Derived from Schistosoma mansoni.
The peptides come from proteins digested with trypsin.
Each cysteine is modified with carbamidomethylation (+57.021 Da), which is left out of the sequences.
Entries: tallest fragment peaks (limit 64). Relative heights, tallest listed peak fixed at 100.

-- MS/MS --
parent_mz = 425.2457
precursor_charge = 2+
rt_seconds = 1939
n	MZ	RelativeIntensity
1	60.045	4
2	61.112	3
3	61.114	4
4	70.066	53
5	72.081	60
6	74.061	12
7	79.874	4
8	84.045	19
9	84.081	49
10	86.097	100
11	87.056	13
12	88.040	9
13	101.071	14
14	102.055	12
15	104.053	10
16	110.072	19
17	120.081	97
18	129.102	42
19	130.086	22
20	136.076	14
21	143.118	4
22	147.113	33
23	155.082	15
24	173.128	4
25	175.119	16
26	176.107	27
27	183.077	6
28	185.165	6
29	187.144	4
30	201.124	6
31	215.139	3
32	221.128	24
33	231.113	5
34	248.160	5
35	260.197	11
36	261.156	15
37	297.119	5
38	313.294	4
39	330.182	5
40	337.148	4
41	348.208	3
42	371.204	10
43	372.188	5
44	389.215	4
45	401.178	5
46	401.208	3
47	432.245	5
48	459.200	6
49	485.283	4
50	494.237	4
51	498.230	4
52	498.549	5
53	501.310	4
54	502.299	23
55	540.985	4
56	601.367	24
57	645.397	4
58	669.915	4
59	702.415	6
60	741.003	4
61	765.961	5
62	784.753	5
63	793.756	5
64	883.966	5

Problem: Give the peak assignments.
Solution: 72.08 Imm-V, 74.06 Imm-T, 84.05 Imm-Q-NH3, 84.08 Imm-K-NH3, 86.10 Imm-L/I, 87.06 Imm-N, 101.07 Imm-Q, 120.08 Imm-F, 129.10 y1-H2O, 130.09 y1-NH3, 147.11 y1, 173.13 internal TV-CO, 201.12 internal TV, 221.13 a2, 231.11 b2-H2O, 261.16 y2, 330.18 b3-H2O, 371.20 y3-H2O, 372.19 y3-NH3, 389.22 y3, 502.30 y4, 601.37 y5, 702.42 y6

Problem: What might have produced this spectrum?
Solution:
1. FTVLQNK [secure, 99%]